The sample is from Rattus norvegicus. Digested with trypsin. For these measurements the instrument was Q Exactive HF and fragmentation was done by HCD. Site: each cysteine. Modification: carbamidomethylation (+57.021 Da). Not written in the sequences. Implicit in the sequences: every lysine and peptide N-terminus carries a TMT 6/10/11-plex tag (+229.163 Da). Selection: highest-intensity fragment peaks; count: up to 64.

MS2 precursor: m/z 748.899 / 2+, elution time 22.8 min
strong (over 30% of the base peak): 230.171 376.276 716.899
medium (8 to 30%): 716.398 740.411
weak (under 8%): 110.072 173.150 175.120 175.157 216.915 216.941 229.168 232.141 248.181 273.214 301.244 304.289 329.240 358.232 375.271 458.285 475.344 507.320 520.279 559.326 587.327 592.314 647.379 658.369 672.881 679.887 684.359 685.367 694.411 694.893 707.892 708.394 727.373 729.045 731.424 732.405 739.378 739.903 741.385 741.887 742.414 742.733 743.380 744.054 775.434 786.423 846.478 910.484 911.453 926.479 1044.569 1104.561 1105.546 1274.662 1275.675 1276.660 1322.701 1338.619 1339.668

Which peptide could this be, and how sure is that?
VEEAQGM[+15.9949]MK [95%]

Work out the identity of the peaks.
m/z 716.899: prec-CH4SO++
m/z 376.276: y1
m/z 230.171: tag ion
m/z 329.240: b1
m/z 301.244: a1
m/z 786.423: b5
m/z 587.327: b3
m/z 1104.561: y8-CH4SO
m/z 739.903: prec-H2O++
m/z 458.285: b2
m/z 846.478: y6-CH4SO
m/z 647.379: y4-CH4SO
m/z 658.369: b4
m/z 507.320: y2
m/z 910.484: y6
m/z 559.326: a3
m/z 926.479: b7-CH4SO
m/z 775.434: y5-CH4SO

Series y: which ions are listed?
y1, y2 and y6.